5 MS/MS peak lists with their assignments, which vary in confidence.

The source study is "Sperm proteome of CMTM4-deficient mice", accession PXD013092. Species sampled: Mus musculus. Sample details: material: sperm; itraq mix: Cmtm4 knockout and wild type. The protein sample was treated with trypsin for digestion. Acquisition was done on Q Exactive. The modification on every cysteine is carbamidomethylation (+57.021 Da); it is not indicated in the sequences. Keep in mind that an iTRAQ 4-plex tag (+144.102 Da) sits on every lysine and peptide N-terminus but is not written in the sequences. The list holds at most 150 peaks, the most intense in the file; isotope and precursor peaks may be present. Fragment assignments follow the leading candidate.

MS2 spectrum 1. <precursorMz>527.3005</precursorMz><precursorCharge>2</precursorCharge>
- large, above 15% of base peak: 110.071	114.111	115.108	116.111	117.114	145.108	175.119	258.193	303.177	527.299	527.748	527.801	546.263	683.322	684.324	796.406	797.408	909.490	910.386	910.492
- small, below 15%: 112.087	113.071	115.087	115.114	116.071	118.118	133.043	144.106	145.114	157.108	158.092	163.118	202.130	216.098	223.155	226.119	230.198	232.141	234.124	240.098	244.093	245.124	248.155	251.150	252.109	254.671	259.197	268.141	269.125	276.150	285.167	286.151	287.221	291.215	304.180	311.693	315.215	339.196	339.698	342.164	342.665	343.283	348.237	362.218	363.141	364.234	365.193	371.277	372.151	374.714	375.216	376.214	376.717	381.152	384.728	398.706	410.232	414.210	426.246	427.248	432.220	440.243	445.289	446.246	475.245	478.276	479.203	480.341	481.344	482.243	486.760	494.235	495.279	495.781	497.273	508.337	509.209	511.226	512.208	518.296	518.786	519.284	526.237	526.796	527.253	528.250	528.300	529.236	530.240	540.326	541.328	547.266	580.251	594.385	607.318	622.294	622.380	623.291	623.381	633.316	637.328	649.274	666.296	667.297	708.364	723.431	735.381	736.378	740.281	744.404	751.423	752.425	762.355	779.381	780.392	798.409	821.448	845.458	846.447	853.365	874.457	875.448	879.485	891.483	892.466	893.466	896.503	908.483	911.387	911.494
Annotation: 175.119 y1, 303.177 y2, 432.220 y3, 546.263 y4, 683.322 y5, 342.164 y5^2, 796.406 y6, 398.706 y6^2, 258.193 b1, 371.277 b2, 508.337 b3, 622.380 b4, 311.693 b4^2, 751.423 b5, 376.214 b5^2, 879.485 b6, 440.243 b6^2, 157.108 y1-H2O, 158.092 y1-NH3, 285.167 y2-H2O, 286.151 y2-NH3, 414.210 y3-H2O, 528.250 y4-H2O, 529.236 y4-NH3, 666.296 y5-NH3, 779.381 y6-NH3, 230.198 a1, 343.283 a2, 480.341 a3, 594.385 a4, 723.431 a5, 518.296 p-H2O^2, 518.786 p-NH3^2, 527.299 p^2, 216.098 int(NE-CO), 223.155 int(LH-CO), 244.093 int(NE), 251.150 int(LH), 252.109 int(HN), 363.141 int(HNE-H2O), 365.193 int(LHN), 372.151 int(NEQ), 381.152 int(HNE), 494.235 int(LHNE), 509.209 int(HNEQ), 110.071 immonium H, 112.087 immonium R-NH3, 145.108 tag ion, 114.111 tag reporter, 115.108 tag reporter, 115.114 tag reporter, 116.111 tag reporter, 117.114 tag reporter, 118.118 tag reporter+i, 259.197 b1+i, 304.180 y2+i, 342.665 y5^2+i, 376.717 b5^2+i, 481.344 a3+i, 519.284 p-NH3^2+i, 527.801 p^2+i, 528.300 p^2+2i, 530.240 y4-NH3+i, 547.266 y4+i, 623.381 b4+i, 667.297 y5-NH3+i, 684.324 y5+i, 752.425 b5+i, 797.408 y6+i, 798.409 y6+2i
Possible peptides:
- LLHNEQR [0.85]
Modifications: only the fixed ones
Chemical formula: C42[13C]3H76N15[15N]O13

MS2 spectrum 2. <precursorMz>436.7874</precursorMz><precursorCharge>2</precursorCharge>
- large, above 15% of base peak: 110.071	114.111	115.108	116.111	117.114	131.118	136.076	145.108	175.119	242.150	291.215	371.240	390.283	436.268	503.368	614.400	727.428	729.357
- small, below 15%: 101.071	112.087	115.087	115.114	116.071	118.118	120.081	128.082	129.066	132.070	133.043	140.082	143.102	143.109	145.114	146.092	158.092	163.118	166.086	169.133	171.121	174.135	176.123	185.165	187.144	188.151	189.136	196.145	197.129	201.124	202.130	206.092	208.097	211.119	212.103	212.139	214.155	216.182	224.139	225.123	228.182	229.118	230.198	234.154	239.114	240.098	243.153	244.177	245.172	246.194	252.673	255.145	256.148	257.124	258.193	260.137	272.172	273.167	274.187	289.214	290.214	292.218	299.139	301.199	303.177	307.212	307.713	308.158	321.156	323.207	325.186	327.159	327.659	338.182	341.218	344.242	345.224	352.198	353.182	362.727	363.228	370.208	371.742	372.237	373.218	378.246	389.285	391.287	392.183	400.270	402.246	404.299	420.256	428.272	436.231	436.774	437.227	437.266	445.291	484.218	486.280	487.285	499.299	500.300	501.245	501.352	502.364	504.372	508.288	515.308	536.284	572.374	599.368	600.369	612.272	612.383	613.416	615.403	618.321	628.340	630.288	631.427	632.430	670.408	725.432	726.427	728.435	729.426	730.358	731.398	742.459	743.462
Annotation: nothing assigned
Possible peptides: unidentified

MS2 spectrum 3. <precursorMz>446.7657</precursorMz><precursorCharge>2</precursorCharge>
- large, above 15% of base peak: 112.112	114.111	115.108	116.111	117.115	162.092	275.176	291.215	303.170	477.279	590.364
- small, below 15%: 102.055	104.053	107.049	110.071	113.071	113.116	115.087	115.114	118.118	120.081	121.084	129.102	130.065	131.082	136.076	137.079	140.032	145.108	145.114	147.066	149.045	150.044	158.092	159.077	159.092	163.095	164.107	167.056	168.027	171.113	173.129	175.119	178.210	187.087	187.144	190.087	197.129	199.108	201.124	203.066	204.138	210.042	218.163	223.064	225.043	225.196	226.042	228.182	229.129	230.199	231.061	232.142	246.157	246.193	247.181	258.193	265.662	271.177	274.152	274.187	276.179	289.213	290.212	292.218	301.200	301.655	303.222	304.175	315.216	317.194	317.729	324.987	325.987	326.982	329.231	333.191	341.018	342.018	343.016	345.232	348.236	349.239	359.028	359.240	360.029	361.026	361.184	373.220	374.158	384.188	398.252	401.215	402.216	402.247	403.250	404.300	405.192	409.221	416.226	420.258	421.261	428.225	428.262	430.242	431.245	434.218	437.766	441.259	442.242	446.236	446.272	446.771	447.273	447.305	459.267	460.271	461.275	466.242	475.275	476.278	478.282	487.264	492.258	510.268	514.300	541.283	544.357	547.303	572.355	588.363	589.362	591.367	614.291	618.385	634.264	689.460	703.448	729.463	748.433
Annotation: nothing assigned
Possible peptides: no confident match

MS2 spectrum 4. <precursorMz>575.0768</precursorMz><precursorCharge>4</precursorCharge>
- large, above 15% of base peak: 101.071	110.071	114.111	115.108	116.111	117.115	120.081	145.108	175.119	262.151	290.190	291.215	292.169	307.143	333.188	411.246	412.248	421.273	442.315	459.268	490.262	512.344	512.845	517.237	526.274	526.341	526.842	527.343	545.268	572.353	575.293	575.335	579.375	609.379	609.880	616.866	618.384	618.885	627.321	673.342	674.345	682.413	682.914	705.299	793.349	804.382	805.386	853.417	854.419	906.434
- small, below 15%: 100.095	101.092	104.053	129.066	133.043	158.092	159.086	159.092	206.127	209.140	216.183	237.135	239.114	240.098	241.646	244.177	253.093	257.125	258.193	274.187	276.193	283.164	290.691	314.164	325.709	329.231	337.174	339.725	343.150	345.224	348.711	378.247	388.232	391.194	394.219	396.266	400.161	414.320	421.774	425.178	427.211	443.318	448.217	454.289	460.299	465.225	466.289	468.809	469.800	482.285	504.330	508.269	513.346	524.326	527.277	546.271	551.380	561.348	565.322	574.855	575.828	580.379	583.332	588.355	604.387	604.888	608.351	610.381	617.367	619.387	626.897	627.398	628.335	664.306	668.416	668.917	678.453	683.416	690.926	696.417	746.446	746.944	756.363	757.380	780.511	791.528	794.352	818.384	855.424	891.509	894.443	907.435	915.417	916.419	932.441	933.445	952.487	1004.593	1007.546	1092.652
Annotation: nothing assigned
Possible peptides: unassigned

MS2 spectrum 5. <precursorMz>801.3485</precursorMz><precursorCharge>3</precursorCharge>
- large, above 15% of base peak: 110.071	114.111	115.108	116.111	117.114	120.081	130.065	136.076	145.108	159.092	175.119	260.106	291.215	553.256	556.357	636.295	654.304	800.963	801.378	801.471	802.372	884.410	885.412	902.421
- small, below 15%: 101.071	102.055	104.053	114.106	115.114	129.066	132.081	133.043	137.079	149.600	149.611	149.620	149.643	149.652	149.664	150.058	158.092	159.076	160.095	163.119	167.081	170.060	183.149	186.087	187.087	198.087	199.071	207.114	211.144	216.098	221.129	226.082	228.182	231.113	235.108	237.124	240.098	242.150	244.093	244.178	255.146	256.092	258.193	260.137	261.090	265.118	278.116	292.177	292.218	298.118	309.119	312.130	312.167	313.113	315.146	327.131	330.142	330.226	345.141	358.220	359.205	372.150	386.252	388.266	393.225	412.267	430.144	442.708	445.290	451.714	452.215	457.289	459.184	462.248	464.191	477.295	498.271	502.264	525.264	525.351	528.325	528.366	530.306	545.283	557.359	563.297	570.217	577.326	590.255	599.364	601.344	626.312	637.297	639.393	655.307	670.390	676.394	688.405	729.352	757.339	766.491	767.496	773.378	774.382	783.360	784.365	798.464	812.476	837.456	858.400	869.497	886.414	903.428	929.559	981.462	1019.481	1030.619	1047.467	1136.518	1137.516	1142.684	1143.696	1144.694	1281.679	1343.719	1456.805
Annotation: nothing assigned
Possible peptides: not identified